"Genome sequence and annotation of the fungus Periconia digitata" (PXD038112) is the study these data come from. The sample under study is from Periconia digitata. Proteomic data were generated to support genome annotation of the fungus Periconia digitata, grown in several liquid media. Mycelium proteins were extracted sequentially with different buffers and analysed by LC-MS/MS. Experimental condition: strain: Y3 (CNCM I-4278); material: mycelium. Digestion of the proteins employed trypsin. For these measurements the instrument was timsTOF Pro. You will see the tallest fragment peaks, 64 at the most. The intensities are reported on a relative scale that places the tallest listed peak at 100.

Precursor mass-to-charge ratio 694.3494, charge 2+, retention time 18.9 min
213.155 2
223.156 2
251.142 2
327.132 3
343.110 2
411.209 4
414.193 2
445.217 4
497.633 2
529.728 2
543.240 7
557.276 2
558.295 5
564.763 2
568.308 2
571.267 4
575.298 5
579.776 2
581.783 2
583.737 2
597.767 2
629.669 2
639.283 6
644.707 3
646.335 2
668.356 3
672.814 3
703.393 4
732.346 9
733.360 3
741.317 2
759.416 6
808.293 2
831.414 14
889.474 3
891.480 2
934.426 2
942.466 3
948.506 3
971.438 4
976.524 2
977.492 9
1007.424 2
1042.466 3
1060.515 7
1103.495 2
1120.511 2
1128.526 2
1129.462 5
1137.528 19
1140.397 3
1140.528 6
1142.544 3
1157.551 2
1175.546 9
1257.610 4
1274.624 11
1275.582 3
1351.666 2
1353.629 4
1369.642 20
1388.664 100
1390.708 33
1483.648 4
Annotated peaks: y6 (732.346) | y7 (831.414) | y9 (1060.515) | y10 (1175.546) | y11 (1274.624) | b2 (213.155) | b10 (1142.544) | y10-H2O (1157.551)
Peptide candidates:
- IVDTQVEEVEAR [0.99]
Mods: none
From protein: GTPase-activating protein GYP5 (PDIGIT_LOCUS1644, A0A9W4XEC2)
Protein positions: 809-820
Measured neutral mass: 1386.684 Da
Stretches of unproven order: T4-Q5, E7-E10, A11-R12